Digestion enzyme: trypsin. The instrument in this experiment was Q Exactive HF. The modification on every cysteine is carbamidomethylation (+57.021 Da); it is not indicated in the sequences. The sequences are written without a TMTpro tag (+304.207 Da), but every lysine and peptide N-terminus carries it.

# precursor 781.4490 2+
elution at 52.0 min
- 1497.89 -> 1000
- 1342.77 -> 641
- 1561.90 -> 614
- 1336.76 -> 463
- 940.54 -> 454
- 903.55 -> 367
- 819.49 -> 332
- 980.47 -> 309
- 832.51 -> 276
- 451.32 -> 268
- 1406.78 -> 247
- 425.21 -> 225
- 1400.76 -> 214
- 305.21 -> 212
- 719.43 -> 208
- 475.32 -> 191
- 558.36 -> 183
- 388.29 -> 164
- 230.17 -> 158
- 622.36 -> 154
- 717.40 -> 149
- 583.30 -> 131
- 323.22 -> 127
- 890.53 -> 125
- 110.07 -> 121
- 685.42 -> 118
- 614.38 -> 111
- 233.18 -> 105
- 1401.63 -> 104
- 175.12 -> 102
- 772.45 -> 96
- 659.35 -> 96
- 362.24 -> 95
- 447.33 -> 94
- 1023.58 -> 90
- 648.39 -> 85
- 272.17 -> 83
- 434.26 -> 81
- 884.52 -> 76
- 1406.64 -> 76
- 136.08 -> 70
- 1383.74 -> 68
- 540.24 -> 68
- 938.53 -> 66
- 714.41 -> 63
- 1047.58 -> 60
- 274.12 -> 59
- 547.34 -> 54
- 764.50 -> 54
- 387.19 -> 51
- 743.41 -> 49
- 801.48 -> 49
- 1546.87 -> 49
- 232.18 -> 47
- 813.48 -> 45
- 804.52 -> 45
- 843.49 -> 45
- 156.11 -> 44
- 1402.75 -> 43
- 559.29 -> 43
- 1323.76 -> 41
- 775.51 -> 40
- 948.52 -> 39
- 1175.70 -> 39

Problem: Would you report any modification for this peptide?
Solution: Yes, as follows: oxidation on M3.

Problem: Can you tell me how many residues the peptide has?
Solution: 9 residues long.

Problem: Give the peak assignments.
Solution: 451.32 is y1, 614.38 is y2, 685.42 is y3, 843.49 is y5, 940.54 is y6, 362.24 is b1, 475.32 is b2, 622.36 is b3, 948.52 is b7, 1023.58 is y7-CH4SO, 558.36 is b3-CH4SO, 813.48 is b6-CH4SO, 884.52 is b7-CH4SO, 1047.58 is b8-CH4SO, 447.33 is a2, 772.45 is parent-H2O++, 1561.90 is parent, 136.08 is imm Y, 305.21 is tag ion

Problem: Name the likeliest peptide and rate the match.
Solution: GLM(ox)PGTAYK
ID confidence: confident

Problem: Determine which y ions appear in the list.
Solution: y1, y2, y3, y5 and y6.

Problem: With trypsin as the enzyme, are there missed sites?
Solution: No.

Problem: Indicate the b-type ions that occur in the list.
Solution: b1, b2, b3 and b7.